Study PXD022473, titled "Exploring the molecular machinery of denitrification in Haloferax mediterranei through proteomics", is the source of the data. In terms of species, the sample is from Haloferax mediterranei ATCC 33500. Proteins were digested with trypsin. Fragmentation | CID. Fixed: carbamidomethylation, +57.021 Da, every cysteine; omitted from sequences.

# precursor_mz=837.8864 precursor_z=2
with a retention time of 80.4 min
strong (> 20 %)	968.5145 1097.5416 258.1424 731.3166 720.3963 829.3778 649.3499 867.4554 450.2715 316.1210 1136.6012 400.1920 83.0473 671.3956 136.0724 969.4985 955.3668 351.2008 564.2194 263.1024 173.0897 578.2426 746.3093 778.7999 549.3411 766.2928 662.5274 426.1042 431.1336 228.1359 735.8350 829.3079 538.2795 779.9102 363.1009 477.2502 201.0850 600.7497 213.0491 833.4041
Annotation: 136.0724 [immonium Y], 173.0897 [a2], 201.0850 [b2], 258.1424 [y2-H2O], 431.1336 [b4], 649.3499 [y5], 720.3963 [y6], 829.3778 [p-NH3++], 867.4554 [y7], 955.3668 [b8], 968.5145 [y8], 1097.5416 [y9]
Putative peptide: AEDDFETFAPYLEK
Estimated confidence: fairly confident
Mods: none | Molecular formula: C77H107N15O27 | Backbone bonds with an ion: 7 of 13 | Protein: Metal-dependent carboxypeptidase (HFX_0384, I3R1L0) | Location: 125-138 | Neutral mass: 1673.758 Da | Residues whose order the peaks leave open: A1-E2, P10-K14